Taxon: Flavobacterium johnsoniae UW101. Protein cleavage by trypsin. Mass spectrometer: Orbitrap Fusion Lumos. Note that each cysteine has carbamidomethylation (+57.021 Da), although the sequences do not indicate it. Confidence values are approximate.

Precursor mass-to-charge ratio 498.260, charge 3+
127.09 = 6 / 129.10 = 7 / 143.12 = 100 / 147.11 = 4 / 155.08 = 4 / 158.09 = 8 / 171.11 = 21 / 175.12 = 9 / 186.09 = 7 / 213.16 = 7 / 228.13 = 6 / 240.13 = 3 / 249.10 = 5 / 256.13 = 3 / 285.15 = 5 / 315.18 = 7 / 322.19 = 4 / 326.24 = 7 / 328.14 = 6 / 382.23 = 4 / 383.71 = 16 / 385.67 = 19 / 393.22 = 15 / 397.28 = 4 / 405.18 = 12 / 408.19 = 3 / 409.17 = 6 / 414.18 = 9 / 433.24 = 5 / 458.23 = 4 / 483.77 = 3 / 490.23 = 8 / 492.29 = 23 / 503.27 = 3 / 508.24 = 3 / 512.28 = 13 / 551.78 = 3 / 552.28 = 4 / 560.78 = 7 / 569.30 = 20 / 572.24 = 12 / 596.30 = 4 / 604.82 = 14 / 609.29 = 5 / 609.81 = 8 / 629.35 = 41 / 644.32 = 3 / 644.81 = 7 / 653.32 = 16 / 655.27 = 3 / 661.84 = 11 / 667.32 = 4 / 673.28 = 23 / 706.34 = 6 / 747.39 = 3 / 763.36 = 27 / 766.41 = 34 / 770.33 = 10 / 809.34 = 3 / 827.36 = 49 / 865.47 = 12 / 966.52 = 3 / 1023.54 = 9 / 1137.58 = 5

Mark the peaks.
143.12: a_2
158.09: y_1-NH3
171.11: b_2
175.12: y_1
186.09: internal NA
285.15: b_3
315.18: y_5^2
322.19: y_2
383.71: y_6^2
393.22: y_3
433.24: y_7^2
483.77: y_8^2
492.29: y_4
503.27: y_9-H2O^2
512.28: y_9^2
560.78: y_10-NH3^2
569.30: y_10^2
596.30: y_11-NH3^2
604.82: y_11^2
629.35: y_5
653.32: y_12-NH3^2
661.84: y_12^2
766.41: y_6
865.47: y_7
966.52: y_8
1023.54: y_9
1137.58: y_10

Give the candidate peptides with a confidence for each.
GLNANGTVHHVAFR
Confidence in the match: high, 99%
Likely also present: GIGPTYM[+15.9949]DK, charge 2, m/z 499.23; its peaks: y_1 147.11, b_3 228.13, y_3 409.17, y_4 572.24, y_5 673.28, y_6 770.33, y_7 827.36